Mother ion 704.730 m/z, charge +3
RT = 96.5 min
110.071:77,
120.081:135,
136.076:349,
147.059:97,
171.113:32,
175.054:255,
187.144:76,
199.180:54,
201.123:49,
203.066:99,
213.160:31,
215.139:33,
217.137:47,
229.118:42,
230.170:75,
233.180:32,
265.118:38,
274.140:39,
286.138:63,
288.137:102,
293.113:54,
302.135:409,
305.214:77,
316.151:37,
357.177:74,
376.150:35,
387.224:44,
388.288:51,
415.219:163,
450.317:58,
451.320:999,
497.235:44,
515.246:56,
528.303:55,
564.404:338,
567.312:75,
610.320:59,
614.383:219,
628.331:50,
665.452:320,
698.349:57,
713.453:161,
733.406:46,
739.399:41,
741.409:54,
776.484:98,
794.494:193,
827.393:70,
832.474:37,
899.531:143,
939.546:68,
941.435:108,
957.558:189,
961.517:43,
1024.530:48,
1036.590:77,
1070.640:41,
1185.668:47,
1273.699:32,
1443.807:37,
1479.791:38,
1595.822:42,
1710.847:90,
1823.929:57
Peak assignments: 451.32 [y_1], 564.40 [y_2], 665.45 [y_3], 794.49 [y_4], 957.56 [y_5], 1070.64 [y_6], 1185.67 [y_7], 203.07 [b_2], 302.14 [b_3], 415.22 [b_4], 528.30 [b_5], 776.48 [y_4-H2O], 939.55 [y_5-H2O], 567.31 [b_6-H2O], 739.40 [b_8-H2O], 1024.53 [b_11-H2O], 274.14 [a_3], 387.22 [a_4], 171.11 [internal-LG], 187.14 [internal-TL-CO], 201.12 [internal-LD-CO], 213.16 [internal-VL], 215.14 [internal-TL], 229.12 [internal-LD], 265.12 [internal-YE-CO], 286.14 [internal-GLD], 293.11 [internal-YE], 357.18 [internal-AGLD], 136.08 [Y immonium], 305.21 [cleaved tag]
Candidates, best first:
* SDVLLGTAGLDIYETLK[+304.2071] (0.99)
Modified residues: a TMTpro tag on K17
Calculated monoisotopic mass: 2111.1686 Da
Explained intensity: 62%
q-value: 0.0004
Protein match: E3 ubiquitin-protein ligase (Itch, A0A0G2K9T1)
Location: 91-107
Protein's organism: Rattus norvegicus
Neutral mass: 2111.168 Da

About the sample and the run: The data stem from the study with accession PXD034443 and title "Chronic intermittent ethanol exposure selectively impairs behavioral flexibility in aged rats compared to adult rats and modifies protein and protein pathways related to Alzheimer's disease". The sample material stems from Rattus norvegicus. The sample: material: hippocampus; time: young adult (8 weeks old at start); tmt mix: ethanol gavage and water gavage rats; fraction: 21. Protease used: trypsin. The experiment used Q Exactive HF as its mass spectrometer.